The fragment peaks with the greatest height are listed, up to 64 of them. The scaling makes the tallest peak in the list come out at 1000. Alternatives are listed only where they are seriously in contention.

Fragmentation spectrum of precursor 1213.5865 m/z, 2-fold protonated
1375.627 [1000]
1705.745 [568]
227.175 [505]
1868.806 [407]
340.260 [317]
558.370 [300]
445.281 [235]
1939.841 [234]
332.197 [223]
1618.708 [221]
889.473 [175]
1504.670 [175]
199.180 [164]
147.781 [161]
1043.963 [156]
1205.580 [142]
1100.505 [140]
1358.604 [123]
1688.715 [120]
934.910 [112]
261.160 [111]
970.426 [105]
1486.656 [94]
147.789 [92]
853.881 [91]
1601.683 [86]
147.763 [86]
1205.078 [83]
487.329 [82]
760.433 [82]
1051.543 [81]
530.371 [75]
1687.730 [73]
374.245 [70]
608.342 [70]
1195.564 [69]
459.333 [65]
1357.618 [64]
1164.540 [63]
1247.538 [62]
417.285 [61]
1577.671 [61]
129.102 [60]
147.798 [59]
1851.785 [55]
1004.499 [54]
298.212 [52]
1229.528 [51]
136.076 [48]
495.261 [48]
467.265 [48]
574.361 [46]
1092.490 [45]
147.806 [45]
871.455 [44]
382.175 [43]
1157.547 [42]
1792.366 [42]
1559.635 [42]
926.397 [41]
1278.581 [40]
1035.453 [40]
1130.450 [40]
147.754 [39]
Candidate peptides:
* LILFAYSNEPNC(+57.02)DESDRGVVK: firm, 99%
Mods: carbamidomethylation on C12
Elemental formula: C105H164N28O36S
Intensity explained: 84%
Precursor neutral mass: 2425.158 Da
Stretches of unproven order: S15-D16, R17-K21
Assignments:
1375.627 [1000] = y12
1705.745 [568] = y15
227.175 [505] = b2
1868.806 [407] = b16
340.260 [317] = b3
558.370 [300] = b5
445.281 [235] = int ILFA
1939.841 [234] = y17
332.197 [223] = int LFA
1618.708 [221] = y14
889.473 [175] = y8
1504.670 [175] = y13
199.180 [164] = a2
147.781 [161] = ?
1043.963 [156] = y18^2+
1205.580 [142] = parent-17^2+ 13C
1100.505 [140] = y19^2+
1358.604 [123] = y12-17
1688.715 [120] = y15-17
934.910 [112] = y16^2+
261.160 [111] = int LF
970.426 [105] = y17^2+
1486.656 [94] = y13-18
147.789 [92] = ?
853.881 [91] = ?
1601.683 [86] = y14-17
147.763 [86] = ?
1205.078 [83] = parent-17^2+
487.329 [82] = b4
760.433 [82] = y7
1051.543 [81] = b9
530.371 [75] = a5
1687.730 [73] = y15-18
374.245 [70] = int ILF
608.342 [70] = ?
1195.564 [69] = ?
459.333 [65] = a4
1357.618 [64] = y12-18
1164.540 [63] = y10
1247.538 [62] = ?
417.285 [61] = ?
1577.671 [61] = ?
129.102 [60] = y1-18
147.798 [59] = ?
1851.785 [55] = b16-17
1004.499 [54] = y9
298.212 [52] = ?
1229.528 [51] = ?
136.076 [48] = imm(Y)
495.261 [48] = int LFAY
467.265 [48] = ?
574.361 [46] = ?
1092.490 [45] = ?
147.806 [45] = ?
871.455 [44] = y8-18
382.175 [43] = int FAY
1157.547 [42] = ?
1792.366 [42] = ?
1559.635 [42] = ?
926.397 [41] = y16-17^2+
1278.581 [40] = y11
1035.453 [40] = y18-17^2+
1130.450 [40] = ?
147.754 [39] = ?

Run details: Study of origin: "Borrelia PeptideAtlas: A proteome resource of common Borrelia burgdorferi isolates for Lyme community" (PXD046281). Source organism: Borreliella burgdorferi. Conditions of this sample: run type: fraction series; strain: B31-5A4; extract: total proteome, high pH reversed-phase fractionation; fraction: fraction 1.